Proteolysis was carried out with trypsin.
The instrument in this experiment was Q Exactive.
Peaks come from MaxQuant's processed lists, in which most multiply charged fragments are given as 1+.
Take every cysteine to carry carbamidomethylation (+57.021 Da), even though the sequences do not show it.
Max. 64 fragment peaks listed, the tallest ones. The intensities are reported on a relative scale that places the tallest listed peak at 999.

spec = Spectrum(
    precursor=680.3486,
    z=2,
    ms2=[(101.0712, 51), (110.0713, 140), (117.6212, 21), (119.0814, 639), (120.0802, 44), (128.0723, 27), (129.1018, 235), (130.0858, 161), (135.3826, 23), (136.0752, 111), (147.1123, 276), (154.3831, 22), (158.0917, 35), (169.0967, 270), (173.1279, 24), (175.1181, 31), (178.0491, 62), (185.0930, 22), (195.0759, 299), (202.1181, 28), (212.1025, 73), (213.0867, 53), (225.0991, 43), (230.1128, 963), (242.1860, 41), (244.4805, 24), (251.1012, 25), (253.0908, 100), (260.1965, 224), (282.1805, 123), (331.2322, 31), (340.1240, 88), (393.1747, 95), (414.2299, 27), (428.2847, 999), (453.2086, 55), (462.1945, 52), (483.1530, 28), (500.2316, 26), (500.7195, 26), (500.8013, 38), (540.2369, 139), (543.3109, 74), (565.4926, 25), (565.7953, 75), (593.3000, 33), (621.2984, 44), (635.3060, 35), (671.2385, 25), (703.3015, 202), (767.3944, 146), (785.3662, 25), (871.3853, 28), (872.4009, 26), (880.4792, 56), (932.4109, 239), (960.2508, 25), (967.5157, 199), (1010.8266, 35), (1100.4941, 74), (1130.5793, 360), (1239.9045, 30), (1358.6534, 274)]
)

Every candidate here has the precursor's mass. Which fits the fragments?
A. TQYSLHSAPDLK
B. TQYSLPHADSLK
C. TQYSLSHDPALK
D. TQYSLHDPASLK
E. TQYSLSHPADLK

C (TQYSLSHDPALK).

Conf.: confident, 99%
Assigned peaks:
ion	m/z
immonium Q	101.0712
immonium H	110.0713
y1-H2O	129.1018
y1-NH3	130.0858
immonium Y	136.0752
y1	147.1123
PA internal	169.0967
a2	202.1181
b2-H2O	212.1025
b2-NH3	213.0867
SH internal	225.0991
b2	230.1128
y2-H2O	242.1860
YS internal	251.1012
HD internal	253.0908
y2	260.1965
PAL internal	282.1805
y3	331.2322
SHD internal	340.1240
b3	393.1747
y4	428.2847
LSHD internal	453.2086
b4-H2O	462.1945
y5	543.3109
y10++	565.7953
y7	767.3944
y8	880.4792
b8	932.4109
y9	967.5157
b10	1100.4941
y10	1130.5793